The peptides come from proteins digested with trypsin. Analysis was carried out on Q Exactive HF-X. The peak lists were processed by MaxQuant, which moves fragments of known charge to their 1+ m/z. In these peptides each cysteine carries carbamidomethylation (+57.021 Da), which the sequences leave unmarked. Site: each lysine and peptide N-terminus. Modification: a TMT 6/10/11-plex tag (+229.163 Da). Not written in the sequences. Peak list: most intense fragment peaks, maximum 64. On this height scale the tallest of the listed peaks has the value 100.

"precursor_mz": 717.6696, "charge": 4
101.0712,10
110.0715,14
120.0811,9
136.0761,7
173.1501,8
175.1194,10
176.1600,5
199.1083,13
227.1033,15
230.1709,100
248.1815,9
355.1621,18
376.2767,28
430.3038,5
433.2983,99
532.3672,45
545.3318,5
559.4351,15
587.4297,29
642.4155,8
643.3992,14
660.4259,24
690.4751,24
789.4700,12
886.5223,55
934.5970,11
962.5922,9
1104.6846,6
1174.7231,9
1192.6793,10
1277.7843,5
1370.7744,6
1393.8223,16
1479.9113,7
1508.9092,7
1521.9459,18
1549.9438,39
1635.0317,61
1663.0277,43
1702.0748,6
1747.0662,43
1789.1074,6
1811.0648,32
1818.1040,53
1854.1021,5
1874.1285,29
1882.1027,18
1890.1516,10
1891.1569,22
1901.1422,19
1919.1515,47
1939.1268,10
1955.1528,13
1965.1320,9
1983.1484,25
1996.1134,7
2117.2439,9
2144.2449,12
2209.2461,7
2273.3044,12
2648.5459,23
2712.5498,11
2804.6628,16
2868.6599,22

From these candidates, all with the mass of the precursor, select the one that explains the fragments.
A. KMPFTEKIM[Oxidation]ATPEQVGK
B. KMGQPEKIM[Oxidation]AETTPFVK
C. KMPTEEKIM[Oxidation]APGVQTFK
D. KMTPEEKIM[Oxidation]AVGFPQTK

(A)
Matched b and y fragment ions: 11 for A, 3 for B, 2 for C and 2 for D.

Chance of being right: 99%
Identified fragments:
101.0712,imm Q
120.0811,imm F
230.1709,tag ion
355.1621,PEQ internal
376.2767,y1
433.2983,y2
532.3672,y3
559.4351,a1
587.4297,b1
642.4155,y4-18
643.3992,y4-17
660.4259,y4
690.4751,a2
789.4700,y5
886.5223,y6
934.5970,a4
962.5922,b4
1192.6793,b6
1521.9459,a7
1549.9438,b7
1635.0317,a8
1663.0277,b8
1965.1320,b11-17
2144.2449,b13-64